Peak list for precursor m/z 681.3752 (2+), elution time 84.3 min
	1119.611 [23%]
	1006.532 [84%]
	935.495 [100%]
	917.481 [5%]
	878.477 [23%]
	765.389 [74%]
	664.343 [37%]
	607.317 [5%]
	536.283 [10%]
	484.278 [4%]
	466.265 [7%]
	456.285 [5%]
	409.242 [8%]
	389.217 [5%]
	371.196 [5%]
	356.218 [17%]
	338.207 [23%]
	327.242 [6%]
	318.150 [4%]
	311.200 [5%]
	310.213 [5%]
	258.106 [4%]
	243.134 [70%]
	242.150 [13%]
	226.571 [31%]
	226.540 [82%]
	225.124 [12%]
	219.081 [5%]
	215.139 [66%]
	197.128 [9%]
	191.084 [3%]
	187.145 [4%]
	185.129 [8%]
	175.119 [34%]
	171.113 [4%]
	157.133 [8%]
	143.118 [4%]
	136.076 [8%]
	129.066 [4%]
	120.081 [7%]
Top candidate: ELLAGLTGAFVDR
Chance of being right: 99%
Mods: none
Elemental formula: C61H100N16O19
Theoretical neutral mass: 1360.7351 Da
Precursor error: +0.6 ppm
Intensity explained: 79%
Source protein: CipC protein (FOMPIDRAFT_49484, S8G0A2)
Stretches of unproven order: E1-L2, V11-D12
Identified fragments:
mz,ion
175.119,y1 +R
389.217,y3 +VD
536.283,y4 +F
607.317,y5 +A
664.343,y6 +G
765.389,y7 +T
878.477,y8 +L
935.495,y9 +G
1006.532,y10 +A
1119.611,y11 +L
243.134,b2 +EL
356.218,b3 +L
484.278,b5 +AG
917.481,y9-H2O
225.124,b2-H2O
338.207,b3-H2O
409.242,b4-H2O
466.265,b5-H2O
215.139,a2
456.285,a5
129.066,AG internal
143.118,GL-CO internal
157.133,LA-CO internal
171.113,GL internal
185.129,LA internal
242.150,LAG internal
120.081,immonium F

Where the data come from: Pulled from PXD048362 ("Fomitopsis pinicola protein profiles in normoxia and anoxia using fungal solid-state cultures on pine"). Sample organism: Fomitopsis pinicola. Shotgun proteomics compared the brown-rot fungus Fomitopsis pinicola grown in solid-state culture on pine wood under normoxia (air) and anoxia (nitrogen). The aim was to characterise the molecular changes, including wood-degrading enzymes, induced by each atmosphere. Protease: trypsin. What were the spectra measured on? Orbitrap Exploris 480.